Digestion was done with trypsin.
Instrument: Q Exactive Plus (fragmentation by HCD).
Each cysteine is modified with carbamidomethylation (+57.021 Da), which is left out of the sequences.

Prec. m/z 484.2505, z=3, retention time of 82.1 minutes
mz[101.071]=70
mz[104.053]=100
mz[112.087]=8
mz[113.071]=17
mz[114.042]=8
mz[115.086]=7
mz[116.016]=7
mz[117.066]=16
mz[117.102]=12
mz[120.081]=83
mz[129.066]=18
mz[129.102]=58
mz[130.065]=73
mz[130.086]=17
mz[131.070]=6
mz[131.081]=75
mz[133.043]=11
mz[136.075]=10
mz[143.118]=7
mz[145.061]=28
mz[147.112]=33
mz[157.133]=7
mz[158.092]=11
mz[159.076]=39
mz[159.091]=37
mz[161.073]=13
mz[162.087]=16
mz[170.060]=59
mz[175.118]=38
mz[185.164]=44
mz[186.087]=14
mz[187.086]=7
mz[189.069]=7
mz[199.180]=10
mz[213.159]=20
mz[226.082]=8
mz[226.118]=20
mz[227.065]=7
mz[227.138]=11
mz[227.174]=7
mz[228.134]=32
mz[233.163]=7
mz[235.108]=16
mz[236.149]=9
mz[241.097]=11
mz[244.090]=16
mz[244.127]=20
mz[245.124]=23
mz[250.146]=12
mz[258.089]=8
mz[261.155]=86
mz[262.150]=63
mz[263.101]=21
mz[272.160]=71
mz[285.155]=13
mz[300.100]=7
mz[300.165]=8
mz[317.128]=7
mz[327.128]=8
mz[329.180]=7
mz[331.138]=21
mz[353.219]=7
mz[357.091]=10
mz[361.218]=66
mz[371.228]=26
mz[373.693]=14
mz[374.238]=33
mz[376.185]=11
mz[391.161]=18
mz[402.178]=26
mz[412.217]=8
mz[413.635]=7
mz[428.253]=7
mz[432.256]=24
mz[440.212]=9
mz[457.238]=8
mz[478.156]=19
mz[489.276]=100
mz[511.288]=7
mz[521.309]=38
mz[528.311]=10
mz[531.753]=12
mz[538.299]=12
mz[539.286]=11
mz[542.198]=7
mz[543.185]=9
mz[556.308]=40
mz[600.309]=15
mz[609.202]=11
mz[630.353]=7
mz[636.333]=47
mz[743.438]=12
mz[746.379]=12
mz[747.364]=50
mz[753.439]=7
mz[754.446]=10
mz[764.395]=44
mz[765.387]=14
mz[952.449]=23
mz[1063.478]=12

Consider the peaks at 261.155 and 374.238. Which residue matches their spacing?
With a residue mass of 113.084, leucine or isoleucine (L/I) matches the gap of 113.083.

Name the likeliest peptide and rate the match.
SAIVQGMQDFLNK, probability 0.99

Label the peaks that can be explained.
101.071 is imm Q, 104.053 is imm M, 120.081 is imm F, 129.102 is y1-H2O, 130.086 is y1-NH3, 131.081 is y2++, 147.112 is y1, 159.076 is b2, 244.127 is y2-NH3, 261.155 is y2, 272.160 is b3, 285.155 is int. VQG, 317.128 is int. QGM, 353.219 is b4-H2O, 371.228 is b4, 373.693 is y6-H2O++, 374.238 is y3, 376.185 is int. DFL, 391.161 is int. QDF, 521.309 is y4, 528.311 is a6, 531.753 is y9-H2O++, 538.299 is b6-H2O, 539.286 is b6-NH3, 556.308 is b6, 636.333 is y5, 746.379 is y6-H2O, 747.364 is y6-NH3, 764.395 is y6, 952.449 is y8, 1063.478 is y9-NH3

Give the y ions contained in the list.
y1, y2, y3, y4, y5, y6 and y8.

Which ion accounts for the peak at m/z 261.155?
Ion: y2. m/z: 261.155. Corresponds to the last 2 residues (NK), charge 1+.

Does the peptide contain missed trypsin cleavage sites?
No site was missed.

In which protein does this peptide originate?
Uncharacterized protein (Mp_7g09890, A0AAF6BXX3), residues 143 to 155 (shared; other genes: 1).